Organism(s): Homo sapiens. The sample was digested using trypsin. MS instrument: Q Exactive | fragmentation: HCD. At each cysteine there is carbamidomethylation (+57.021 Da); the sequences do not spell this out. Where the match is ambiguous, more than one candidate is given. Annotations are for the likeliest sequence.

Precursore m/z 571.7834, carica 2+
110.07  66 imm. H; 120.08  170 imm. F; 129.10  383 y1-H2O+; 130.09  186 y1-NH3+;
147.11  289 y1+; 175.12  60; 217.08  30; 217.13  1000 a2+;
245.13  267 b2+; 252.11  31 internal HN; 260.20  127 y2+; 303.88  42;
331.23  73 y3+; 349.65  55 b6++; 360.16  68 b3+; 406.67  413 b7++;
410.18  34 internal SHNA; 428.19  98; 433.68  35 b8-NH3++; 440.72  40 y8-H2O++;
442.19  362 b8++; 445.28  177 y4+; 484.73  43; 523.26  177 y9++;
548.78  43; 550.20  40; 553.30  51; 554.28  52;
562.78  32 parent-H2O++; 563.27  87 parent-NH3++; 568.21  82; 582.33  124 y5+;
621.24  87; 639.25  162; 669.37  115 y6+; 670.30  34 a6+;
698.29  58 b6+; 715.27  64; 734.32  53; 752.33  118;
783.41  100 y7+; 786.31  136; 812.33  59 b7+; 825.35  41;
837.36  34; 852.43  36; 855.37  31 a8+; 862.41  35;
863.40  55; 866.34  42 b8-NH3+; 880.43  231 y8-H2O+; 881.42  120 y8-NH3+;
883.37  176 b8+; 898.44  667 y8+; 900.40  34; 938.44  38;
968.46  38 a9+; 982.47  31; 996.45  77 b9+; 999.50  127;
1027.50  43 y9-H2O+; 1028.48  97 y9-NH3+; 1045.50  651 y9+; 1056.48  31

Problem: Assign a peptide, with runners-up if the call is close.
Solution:
1. PFS[Formyl]NSHNALK: 0.90

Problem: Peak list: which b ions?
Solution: b2, b3, b6, b7, b8 and b9.

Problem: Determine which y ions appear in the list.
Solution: y1, y2, y3, y4, y5, y6, y7, y8 and y9.